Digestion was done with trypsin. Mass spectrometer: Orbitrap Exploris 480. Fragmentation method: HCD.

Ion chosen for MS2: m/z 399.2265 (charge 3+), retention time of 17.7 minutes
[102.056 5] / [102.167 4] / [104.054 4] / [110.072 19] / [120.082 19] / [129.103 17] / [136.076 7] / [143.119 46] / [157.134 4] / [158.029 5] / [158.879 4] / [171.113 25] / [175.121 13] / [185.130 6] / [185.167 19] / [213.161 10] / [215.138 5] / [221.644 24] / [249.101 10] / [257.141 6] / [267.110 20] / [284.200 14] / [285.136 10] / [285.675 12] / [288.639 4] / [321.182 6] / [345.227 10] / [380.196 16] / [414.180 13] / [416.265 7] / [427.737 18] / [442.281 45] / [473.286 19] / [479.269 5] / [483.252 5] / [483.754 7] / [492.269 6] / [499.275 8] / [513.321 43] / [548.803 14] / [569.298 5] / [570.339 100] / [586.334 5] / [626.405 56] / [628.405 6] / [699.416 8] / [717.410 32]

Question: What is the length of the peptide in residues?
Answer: Number of residues: 11.

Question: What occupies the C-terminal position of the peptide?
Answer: R, that is, arginine.

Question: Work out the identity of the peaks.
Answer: 102.056 imm E, 110.072 imm H, 120.082 imm F, 143.119 AV-CO internal, 171.113 AV internal, 175.121 y1, 185.167 a2, 213.161 b2, 249.101 EH-H2O internal, 257.141 HF-CO internal, 267.110 EH internal, 285.136 HF internal, 285.675 y6++, 345.227 y3, 380.196 LEH internal, 414.180 EHF internal, 416.265 y4, 427.737 y8++, 473.286 y5, 479.269 b4, 483.252 y9-H2O++, 548.803 y10++, 570.339 y6, 717.410 y7

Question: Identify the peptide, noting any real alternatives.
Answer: VLEHFPGAAVR
Estimated probability: 99%

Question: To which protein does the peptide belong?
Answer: Methyltransferase type 11 (C3Y92_20375, A0A4P6HTV8, Solidesulfovibrio carbinolicus), residues 39 to 49.